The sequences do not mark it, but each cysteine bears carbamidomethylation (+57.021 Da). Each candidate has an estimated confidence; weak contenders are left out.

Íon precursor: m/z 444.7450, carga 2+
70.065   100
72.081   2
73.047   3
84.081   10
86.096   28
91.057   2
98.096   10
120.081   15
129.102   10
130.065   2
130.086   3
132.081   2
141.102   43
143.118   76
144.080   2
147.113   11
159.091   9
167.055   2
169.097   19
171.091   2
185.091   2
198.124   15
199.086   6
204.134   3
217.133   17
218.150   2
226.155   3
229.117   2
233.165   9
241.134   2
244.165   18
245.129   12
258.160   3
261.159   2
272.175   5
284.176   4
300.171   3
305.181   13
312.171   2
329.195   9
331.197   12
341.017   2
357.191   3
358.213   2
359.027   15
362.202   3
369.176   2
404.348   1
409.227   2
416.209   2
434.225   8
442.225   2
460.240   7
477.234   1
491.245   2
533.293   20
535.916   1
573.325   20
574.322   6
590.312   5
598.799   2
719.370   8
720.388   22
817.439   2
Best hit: APFIESPK
Match probability: 0.99
Elemental formula: C42H65N9O12
Species: Helicobacter pylori
Neutral mass: 887.475 Da
Order taken from the database: none
Fragment assignments:
70.065   100 "imm(P)"
72.081   2 "?"
73.047   3 "?"
84.081   10 "imm(K-NH3)"
86.096   28 "imm(L/I)"
91.057   2 "?"
98.096   10 "?"
120.081   15 "imm(F)"
129.102   10 "y1-H2O"
130.065   2 "?"
130.086   3 "y1-NH3"
132.081   2 "?"
141.102   43 "a2"
143.118   76 "?"
144.080   2 "?"
147.113   11 "y1"
159.091   9 "?"
167.055   2 "?"
169.097   19 "b2"
171.091   2 "?"
185.091   2 "int SP"
198.124   15 "?"
199.086   6 "?"
204.134   3 "?"
217.133   17 "int PF-CO"
218.150   2 "?"
226.155   3 "y2-H2O"
229.117   2 "?"
233.165   9 "int FI-CO"
241.134   2 "?"
244.165   18 "y2"
245.129   12 "int PF"
258.160   3 "?"
261.159   2 "int FI"
272.175   5 "?"
284.176   4 "?"
300.171   3 "?"
305.181   13 "?"
312.171   2 "?"
329.195   9 "?"
331.197   12 "y3"
341.017   2 "?"
357.191   3 "?"
358.213   2 "int PFI"
359.027   15 "?"
362.202   3 "?"
369.176   2 "?"
404.348   1 "?"
409.227   2 "y7++"
416.209   2 "?"
434.225   8 "?"
442.225   2 "y4-H2O"
460.240   7 "y4"
477.234   1 "int FIES"
491.245   2 "?"
533.293   20 "?"
535.916   1 "?"
573.325   20 "y5"
574.322   6 "?"
590.312   5 "?"
598.799   2 "?"
719.370   8 "?"
720.388   22 "y6"
817.439   2 "y7"

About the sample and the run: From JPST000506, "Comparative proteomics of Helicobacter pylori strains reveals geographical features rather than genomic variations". Protein cleavage by trypsin.